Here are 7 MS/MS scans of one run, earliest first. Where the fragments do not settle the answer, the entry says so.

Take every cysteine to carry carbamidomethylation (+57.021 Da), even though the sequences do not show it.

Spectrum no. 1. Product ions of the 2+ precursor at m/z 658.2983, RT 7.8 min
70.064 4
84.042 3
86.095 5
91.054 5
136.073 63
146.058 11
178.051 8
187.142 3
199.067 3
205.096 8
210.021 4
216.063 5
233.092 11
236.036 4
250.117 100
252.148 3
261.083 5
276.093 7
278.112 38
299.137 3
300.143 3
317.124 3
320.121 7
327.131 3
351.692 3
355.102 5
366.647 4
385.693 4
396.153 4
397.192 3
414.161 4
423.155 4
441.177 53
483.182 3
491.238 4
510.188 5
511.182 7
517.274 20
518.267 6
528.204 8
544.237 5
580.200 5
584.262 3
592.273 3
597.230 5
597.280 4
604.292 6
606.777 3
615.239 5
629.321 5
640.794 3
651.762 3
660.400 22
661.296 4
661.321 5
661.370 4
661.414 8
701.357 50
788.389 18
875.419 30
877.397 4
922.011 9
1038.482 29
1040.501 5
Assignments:
517.27  y5
701.36  y7
788.39  y8
875.42  y9
1038.48  y10
278.11  b2
441.18  b3
528.20  b4
615.24  b5
385.69  y8-18(2+)
592.27  y11-18(2+)
261.08  b2-17
511.18  b4-17
597.23  b5-18
250.12  a2
299.14  int YY-28
327.13  int YY
396.15  int YYS-18
414.16  int YYS
70.06  imm P
136.07  imm Y
Sequences that fit:
1. NYYSSPSPGSTR (prob. 0.90)
Calculated monoisotopic mass: 1314.5840 Da | Precursor neutral mass: 1314.582 Da | Specificity: one end was not made by the enzyme

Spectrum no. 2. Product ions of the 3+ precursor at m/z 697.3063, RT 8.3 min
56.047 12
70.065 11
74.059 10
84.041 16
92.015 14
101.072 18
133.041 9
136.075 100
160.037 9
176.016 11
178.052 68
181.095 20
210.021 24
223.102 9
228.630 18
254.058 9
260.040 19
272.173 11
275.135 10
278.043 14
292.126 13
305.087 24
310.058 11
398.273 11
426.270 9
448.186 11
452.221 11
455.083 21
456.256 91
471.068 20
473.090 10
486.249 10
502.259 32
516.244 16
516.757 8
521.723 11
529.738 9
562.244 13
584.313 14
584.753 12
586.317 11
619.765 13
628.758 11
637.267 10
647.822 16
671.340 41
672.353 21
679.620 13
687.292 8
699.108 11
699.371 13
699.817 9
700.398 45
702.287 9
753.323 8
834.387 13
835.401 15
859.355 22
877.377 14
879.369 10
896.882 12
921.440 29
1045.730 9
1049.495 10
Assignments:
272.17  y2
456.26  y4
228.63  y4(2+)
584.31  y5
671.34  y6
921.44  y8
1049.50  y9
305.09  b3
877.38  b8
584.75  b10(2+)
753.32  b13(2+)
452.22  y8-18(2+)
516.24  y9-18(2+)
834.39  y14-18(2+)
859.36  b8-18
619.77  b11-17(2+)
292.13  int YQ
70.07  imm P
74.06  imm T
101.07  imm Q
136.08  imm Y
Sequences that fit:
1. SGCVKDETYQSYSQPSPR selected as M+1 (prob. 0.55)
Precursor neutral mass: 2088.897 Da (M+1 peak)

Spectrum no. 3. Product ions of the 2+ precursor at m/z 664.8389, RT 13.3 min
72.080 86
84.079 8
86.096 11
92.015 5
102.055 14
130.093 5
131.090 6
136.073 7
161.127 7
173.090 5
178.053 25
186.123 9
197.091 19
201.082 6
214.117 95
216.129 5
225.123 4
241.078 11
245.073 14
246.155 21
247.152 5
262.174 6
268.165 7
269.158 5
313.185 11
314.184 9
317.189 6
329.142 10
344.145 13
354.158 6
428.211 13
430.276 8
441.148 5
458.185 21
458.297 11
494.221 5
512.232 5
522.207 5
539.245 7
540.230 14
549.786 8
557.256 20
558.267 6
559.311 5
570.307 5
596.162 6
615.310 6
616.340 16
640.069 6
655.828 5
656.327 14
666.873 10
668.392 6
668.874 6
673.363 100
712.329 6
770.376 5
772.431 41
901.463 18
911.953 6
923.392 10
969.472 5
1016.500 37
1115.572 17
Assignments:
246.16  y2
430.28  y4
559.31  y5
616.34  y6
673.36  y7
772.43  y8
901.46  y9
1016.50  y10
1115.57  y11
615.31  y12(2+)
214.12  b2
313.19  b3
428.21  b4
557.26  b5
656.33  b6
770.38  b8
549.79  y11-17(2+)
197.09  b2-17
539.25  b5-18
540.23  b5-17
186.12  a2
655.83  precursor-18(2+)
329.14  int NVD
344.15  int VDE
458.19  int NVDE
72.08  imm V
86.10  imm L/I
102.06  imm E
Sequences that fit:
1. VNVDEVGGEALGR(+14.02) (prob. 0.85)
Calculated monoisotopic mass: 1327.6732 Da | Precursor neutral mass: 1327.663 Da

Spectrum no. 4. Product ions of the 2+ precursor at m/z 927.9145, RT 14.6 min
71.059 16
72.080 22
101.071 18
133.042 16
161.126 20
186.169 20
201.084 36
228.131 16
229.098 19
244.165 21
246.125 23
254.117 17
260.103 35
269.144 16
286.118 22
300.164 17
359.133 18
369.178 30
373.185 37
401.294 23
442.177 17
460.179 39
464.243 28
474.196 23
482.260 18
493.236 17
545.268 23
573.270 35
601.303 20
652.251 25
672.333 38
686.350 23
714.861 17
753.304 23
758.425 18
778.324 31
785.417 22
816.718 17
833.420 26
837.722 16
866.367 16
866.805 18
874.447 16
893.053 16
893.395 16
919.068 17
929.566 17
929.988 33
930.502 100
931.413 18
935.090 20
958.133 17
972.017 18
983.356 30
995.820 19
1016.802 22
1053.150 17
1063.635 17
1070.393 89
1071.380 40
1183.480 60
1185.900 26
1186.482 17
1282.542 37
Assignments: none
Sequences that fit: unidentified
Precursor neutral mass: 1853.814 Da

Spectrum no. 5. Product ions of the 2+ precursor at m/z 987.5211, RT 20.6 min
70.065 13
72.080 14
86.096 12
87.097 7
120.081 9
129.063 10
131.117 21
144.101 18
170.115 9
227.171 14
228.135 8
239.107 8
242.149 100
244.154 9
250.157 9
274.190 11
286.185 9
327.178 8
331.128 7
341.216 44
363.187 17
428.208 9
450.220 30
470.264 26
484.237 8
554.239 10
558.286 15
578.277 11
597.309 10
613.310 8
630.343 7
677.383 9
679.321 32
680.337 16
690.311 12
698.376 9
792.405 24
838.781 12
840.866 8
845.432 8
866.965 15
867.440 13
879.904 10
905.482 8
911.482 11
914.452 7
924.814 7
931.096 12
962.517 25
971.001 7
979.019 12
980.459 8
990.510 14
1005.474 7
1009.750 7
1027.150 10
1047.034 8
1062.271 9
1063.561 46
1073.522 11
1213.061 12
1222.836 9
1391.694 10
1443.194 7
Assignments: none
Sequences that fit: none found
Precursor neutral mass: 1973.028 Da

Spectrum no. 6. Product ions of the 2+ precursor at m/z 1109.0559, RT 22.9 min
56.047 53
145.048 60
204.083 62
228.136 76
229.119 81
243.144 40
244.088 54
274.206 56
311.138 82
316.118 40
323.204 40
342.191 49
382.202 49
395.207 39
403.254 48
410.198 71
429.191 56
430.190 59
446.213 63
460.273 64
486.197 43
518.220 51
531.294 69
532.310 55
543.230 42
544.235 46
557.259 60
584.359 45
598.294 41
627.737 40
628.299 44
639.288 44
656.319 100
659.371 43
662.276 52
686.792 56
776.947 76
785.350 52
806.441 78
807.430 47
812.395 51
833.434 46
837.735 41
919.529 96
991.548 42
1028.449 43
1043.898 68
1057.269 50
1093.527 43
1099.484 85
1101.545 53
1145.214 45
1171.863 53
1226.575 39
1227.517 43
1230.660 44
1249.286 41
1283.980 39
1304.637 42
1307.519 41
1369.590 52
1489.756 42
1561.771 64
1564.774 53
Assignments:
403.25  y3
460.27  y4
659.37  y6
806.44  y7
919.53  y8
1561.77  y14
229.12  b2
429.19  b4
557.26  b5
656.32  b6
1028.45  b9
1099.48  b10
639.29  b6-17
Sequences that fit:
1. IDEAQVEQDAQALFQAGE(+14.02)LK (prob. 0.75)
2. IDEAQVEQDAQALFQAGELK(+14.02) (prob. 0.05)
The doubt is over which residue is modified.
Precursor neutral mass: 2216.097 Da

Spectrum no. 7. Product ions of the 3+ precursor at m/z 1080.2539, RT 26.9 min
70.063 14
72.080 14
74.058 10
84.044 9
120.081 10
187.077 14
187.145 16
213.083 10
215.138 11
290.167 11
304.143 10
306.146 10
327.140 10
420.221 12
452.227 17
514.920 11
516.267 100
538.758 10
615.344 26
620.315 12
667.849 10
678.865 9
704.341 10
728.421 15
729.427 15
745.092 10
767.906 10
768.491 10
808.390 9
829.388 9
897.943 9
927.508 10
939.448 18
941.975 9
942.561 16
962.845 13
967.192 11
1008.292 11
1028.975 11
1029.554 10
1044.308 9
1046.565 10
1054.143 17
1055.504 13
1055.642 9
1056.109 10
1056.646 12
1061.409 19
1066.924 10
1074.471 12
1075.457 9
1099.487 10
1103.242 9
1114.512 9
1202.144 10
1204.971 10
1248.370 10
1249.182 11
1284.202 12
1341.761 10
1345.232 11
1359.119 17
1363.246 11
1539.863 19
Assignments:
290.17  y2
516.27  y4
615.34  y5
728.42  y6
942.56  y8
1055.64  y9
1539.86  y14
1046.57  y29(3+)
215.14  b2
620.32  b12(2+)
667.85  b13-18(2+)
767.91  b15-18(2+)
187.15  a2
306.15  int SFA
70.06  imm P
72.08  imm V
84.04  imm E-18
120.08  imm F
1056.65  y9 isotope
Sequences that fit:
1. TIFPHTAGANQTLLSFAQGDIITLLVPEE(+14.02)K (prob. 0.30)
2. TIFPHTAGANQTLLSFAQGDIITLLVPE(+14.02)EK (prob. 0.05)
The doubt is over which residue is modified.
Precursor neutral mass: 3237.740 Da

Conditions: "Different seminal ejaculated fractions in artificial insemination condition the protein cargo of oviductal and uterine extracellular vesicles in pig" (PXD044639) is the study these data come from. Sample species: Sus scrofa domesticus. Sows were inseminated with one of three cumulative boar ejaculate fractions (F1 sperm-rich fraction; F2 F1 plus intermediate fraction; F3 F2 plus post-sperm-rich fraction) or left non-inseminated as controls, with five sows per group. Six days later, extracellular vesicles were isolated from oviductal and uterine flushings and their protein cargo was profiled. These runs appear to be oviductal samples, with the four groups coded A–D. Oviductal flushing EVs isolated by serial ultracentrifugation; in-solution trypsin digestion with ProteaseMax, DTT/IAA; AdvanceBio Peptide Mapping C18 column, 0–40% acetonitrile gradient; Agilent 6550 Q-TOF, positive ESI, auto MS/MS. The sample: strain: Large White x Landrace crossbred sows; time: day 6 after onset of estrus or insemination; method: Agilent 6550 Q-TOF, reversed-phase C18, positive ESI, auto MS/MS. Protease: trypsin. Fragmentation type: CID.